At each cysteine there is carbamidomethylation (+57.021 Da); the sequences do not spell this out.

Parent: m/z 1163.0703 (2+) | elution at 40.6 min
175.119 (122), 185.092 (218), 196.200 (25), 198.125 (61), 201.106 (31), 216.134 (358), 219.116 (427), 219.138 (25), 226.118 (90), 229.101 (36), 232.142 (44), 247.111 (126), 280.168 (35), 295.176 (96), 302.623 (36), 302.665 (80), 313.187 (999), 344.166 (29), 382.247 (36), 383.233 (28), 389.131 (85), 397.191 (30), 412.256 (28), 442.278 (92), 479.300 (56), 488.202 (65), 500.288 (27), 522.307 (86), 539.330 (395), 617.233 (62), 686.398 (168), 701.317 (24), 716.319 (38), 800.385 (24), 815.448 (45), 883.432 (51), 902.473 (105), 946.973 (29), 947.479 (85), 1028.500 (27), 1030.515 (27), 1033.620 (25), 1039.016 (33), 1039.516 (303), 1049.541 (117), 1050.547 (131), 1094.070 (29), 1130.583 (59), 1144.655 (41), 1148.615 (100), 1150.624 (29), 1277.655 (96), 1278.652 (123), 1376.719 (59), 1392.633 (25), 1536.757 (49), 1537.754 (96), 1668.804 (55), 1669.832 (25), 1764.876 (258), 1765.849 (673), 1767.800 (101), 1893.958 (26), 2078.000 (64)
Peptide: M[+15.9949]VPSKPMCVEVFSEFPPLGR isolated at M+2, 99%
Modifications: oxidation on M1
Formula: C104H163N25O29S3
Bond coverage: 15 of 19
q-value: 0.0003
Fragment ions: 175.12: y(1), 219.12: a(2), 229.10: b(2)-H2O, 232.14: y(2), 247.11: b(2), 280.17: b(3)-CH4SO, 295.18: int(PSK-H2O), 313.19: int(PSK), 344.17: b(3), 389.13: int(PMC), 412.26: int(VPSK), 442.28: y(4), 488.20: int(PMCV), 522.31: y(5)-NH3, 539.33: y(5), 686.40: y(6), 815.45: y(7), 902.47: y(8), 946.97: y(16)²⁺, 947.48: y(16)²⁺ isotope, 1039.02: y(18)²⁺, 1039.52: y(18)²⁺ isotope, 1049.54: y(9), 1050.55: y(9) isotope, 1148.62: y(10), 1277.66: y(11), 1278.65: y(11) isotope, 1376.72: y(12), 1536.76: y(13), 1537.75: y(13) isotope

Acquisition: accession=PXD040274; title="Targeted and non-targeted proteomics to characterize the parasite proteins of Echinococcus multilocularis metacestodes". Biological source: Echinococcus multilocularis. Conditions of this sample: material: metacestode vesicle tissue; method: nanoLC C18, Q Exactive, data-dependent label-free. Enzyme used for proteolysis: trypsin. Fragmentation technique: HCD.